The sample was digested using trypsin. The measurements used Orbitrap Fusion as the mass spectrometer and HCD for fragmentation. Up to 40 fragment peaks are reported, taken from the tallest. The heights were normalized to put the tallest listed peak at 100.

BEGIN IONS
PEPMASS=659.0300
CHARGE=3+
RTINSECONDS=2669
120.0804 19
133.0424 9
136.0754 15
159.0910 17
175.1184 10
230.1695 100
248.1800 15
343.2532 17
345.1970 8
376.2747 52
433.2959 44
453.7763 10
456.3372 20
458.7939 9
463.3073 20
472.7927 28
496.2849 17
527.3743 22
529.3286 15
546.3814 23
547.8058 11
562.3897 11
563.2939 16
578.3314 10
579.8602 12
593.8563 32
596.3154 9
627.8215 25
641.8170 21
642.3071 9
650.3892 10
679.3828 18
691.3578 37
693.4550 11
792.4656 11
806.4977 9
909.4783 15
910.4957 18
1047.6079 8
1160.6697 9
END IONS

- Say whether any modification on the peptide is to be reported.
  Yes. The peptide carries the following: a TMT 6/10/11-plex tag on the N-terminus, a TMT 6/10/11-plex tag on K1, carbamidomethylation on C7 and a TMT 6/10/11-plex tag on K11.

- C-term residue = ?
  Lysine (K).

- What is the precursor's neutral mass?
  The neutral mass is 1974.068 Da, from (m/z − 1.00728) × 3.

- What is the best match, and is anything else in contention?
  (tmt)-K(tmt)ESMGMC(cam)FIGK(tmt) (confidence 99%)

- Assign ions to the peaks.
  230.17 cleaved tag, 376.27 y1, 433.30 y2, 546.38 y3, 641.82 b7^2, 120.08 imm. F, 496.28 b5^2, 693.46 y4, 133.04 imm. C(cam)